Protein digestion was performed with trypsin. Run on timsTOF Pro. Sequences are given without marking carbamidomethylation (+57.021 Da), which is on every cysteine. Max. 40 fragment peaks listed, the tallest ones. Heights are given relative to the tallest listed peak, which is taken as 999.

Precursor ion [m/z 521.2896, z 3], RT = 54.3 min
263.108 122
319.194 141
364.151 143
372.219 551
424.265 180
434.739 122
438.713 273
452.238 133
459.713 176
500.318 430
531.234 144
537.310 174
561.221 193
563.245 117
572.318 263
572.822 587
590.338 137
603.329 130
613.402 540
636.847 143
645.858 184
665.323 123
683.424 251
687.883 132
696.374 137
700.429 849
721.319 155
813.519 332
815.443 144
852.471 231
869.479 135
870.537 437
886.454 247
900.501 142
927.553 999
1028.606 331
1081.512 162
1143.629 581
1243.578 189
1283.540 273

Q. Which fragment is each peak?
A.
  372.219 y4
  500.318 y5
  613.402 y6
  700.429 y7
  813.519 y8
  870.537 y9
  927.553 y10
  1028.606 y11
  1143.629 y12
  572.318 y12^2+
  645.858 y13^2+
  696.374 y14^2+
  636.847 y13-18^2+
  364.151 int TFD

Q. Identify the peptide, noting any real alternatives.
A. GITFDTGGISLKPGAK (99%)

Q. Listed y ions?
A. y4, y5, y6, y7, y8, y9, y10, y11, y12, y13 and y14.

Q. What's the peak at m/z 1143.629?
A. mz=1143.629; ion=y12; description=the last 12 residues (DTGGISLKPGAK), charge 1+

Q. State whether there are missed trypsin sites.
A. Missed cleavages: none.